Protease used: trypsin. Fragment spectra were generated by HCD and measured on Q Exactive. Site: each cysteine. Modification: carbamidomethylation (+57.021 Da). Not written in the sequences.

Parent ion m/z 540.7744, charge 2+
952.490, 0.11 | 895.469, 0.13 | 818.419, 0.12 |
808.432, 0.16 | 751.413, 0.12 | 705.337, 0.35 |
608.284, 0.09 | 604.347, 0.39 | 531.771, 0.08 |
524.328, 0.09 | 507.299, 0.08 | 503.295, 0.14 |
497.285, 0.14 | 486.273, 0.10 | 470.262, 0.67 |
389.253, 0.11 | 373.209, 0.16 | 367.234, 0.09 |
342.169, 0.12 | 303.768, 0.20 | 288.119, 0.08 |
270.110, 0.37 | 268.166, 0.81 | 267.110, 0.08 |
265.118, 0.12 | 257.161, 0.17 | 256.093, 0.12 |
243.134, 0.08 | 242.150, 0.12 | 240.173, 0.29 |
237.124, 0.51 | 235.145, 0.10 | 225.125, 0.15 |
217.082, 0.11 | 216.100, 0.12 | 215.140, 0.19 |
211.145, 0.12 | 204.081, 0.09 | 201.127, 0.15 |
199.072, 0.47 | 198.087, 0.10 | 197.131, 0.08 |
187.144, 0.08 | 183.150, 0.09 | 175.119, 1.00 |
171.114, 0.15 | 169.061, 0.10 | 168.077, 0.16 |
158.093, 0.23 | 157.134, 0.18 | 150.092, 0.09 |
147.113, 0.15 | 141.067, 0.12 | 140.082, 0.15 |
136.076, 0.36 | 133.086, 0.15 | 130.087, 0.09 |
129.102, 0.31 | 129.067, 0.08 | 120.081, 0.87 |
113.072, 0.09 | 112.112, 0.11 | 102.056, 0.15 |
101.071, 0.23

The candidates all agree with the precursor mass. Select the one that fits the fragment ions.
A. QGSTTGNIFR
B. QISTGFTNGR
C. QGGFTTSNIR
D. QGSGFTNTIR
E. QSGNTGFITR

Chosen: D (QGSGFTNTIR). b and y ions that find a matching peak: 4 for A, 3 for B, 3 for C, 8 for D and 5 for E.

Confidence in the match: very high
Fragment ions:
a1	101.071
Imm-F	120.081
a2	158.093
b2-H2O	168.077
b2-NH3	169.061
y1	175.119
b3-NH3	256.093
y3	389.253
y4-NH3	486.273
y4	503.295
prec-H2O++	531.771
y5	604.347
y6	751.413
y7	808.432
y8	895.469
y9	952.490